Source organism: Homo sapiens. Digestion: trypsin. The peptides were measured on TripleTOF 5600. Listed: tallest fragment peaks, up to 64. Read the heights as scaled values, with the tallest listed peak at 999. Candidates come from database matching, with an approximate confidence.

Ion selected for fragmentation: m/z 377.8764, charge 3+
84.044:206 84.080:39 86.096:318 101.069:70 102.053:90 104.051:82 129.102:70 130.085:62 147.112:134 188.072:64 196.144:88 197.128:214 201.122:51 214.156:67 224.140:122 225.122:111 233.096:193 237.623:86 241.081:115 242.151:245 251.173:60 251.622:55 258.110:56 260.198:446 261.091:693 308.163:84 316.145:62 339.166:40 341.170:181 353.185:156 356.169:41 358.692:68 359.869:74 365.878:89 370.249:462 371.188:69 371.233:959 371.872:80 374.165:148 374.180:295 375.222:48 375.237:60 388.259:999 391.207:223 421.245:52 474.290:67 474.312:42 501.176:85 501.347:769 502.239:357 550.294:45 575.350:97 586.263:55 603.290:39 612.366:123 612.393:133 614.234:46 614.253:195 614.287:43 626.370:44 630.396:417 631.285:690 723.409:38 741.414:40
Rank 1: MELQEIQLK (0.50); or MEIQEIQLK (0.50)
I/L variants: identical fragment masses.
Precursor neutral mass: 1130.607 Da
Marked peaks, assuming the first: 388.259 y3; 371.233 y3-17; 501.347 y4; 261.091 b2; 631.285 b5; 370.249 y3-18; 260.198 y2; 630.396 y5; 502.239 b4; 86.096 imm. L/I; 374.180 b3; 242.151 int(LQ); 614.253 b5-17; 233.096 a2; 147.112 y1; 612.366 y5-18; 104.051 imm. M; 371.872 p-18(3+); 214.156 int(LQ-28); 130.085 y1-17; 251.173 y4(2+); 258.110 int(QE); 356.169 b3-18; 741.414 y6-17; 603.290 a5